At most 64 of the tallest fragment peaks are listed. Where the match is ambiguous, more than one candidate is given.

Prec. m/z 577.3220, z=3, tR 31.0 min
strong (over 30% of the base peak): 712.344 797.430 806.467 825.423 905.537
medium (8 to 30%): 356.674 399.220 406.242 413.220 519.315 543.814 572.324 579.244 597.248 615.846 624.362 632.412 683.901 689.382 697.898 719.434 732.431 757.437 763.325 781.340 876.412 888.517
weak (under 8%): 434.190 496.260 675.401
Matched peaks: 356.674 = b7(2+) | 413.220 = b8(2+) | 519.315 = y5 | 712.344 = b7 | 719.434 = y7 | 757.437 = y15(2+) | 797.430 = a8 | 806.467 = y8 | 825.423 = b8 | 888.517 = y9-17 | 905.537 = y9
Best hit: DTGRGPQIVSSIISTAK
Conf.: 0.90
Other contenders: nothing close
Modified residues: none; Monoisotopic mass: 1728.9370 Da; Mass error: +4.1 ppm; Cleavages seen: 6 of 16; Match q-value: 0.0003; Observed mass: 1728.944 Da; Order taken from the database: D1-T2, G3-Q7, S11-I12, I13-K17

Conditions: The sample was prepared from Arabidopsis thaliana. Experimental condition: material: rosette leaf, StrepTactin affinity eluate. The proteins were cleaved with trypsin. The experiment used Q Exactive as its mass spectrometer.